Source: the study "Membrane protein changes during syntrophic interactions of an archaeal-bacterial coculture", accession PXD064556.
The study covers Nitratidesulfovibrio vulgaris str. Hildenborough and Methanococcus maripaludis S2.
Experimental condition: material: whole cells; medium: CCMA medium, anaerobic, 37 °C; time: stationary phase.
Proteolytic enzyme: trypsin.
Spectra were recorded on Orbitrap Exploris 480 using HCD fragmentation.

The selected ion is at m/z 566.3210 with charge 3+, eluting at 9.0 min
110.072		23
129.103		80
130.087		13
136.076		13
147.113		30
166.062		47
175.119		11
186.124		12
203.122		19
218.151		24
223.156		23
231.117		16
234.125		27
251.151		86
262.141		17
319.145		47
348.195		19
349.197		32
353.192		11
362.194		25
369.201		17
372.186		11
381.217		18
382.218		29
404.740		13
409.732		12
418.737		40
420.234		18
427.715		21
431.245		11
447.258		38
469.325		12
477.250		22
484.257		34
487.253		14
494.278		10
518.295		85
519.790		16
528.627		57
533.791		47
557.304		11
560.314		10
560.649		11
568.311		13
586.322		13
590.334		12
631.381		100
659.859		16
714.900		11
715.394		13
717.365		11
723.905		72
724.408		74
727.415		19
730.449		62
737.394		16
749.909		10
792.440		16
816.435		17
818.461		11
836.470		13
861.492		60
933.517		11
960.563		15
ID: IHKDDKVMVIAGKDK
Est. probability: 99%
Lower-ranked matches: nothing close
Calculated monoisotopic mass: 1695.9342 Da | Precursor error: +4.1 ppm | Intensity explained: 71% | Backbone bonds with an ion: 12 of 14 | Source protein: Large ribosomal subunit protein uL24 (rplX, Q72CG9) | Location: 6-20 | Organism: Nitratidesulfovibrio vulgaris
Ion assignments:
110.072		23 imm H
129.103		80 y1-H2O
130.087		13 y1-NH3
136.076		13 ?
147.113		30 y1
166.062		47 ?
175.119		11 ?
186.124		12 GK internal
203.122		19 VM-CO internal
218.151		24 ?
223.156		23 a2
231.117		16 VM internal
234.125		27 ?
251.151		86 b2
262.141		17 y2
319.145		47 ?
348.195		19 ?
349.197		32 ?
353.192		11 ?
362.194		25 ?
369.201		17 b6 2+
372.186		11 ?
381.217		18 ?
382.218		29 ?
404.740		13 ?
409.732		12 b7-H2O 2+
418.737		40 b7 2+
420.234		18 ?
427.715		21 ?
431.245		11 y8 2+
447.258		38 y4
469.325		12 ?
477.250		22 b4-NH3
484.257		34 b8 2+
487.253		14 KDDK internal
494.278		10 b4
518.295		85 y5
519.790		16 ?
528.627		57 y14 3+
533.791		47 b9 2+
557.304		11 ?
560.314		10 prec-H2O 3+
560.649		11 prec-NH3 3+
568.311		13 ?
586.322		13 ?
590.334		12 b10 2+
631.381		100 y6
659.859		16 y12 2+
714.900		11 y13-H2O 2+
715.394		13 y13-NH3 2+
717.365		11 ?
723.905		72 y13 2+
724.408		74 y13 2+ 13C
727.415		19 ?
730.449		62 y7
737.394		16 b6
749.909		10 ?
792.440		16 y14 2+
816.435		17 ?
818.461		11 b7-H2O
836.470		13 b7
861.492		60 y8
933.517		11 ?
960.563		15 y9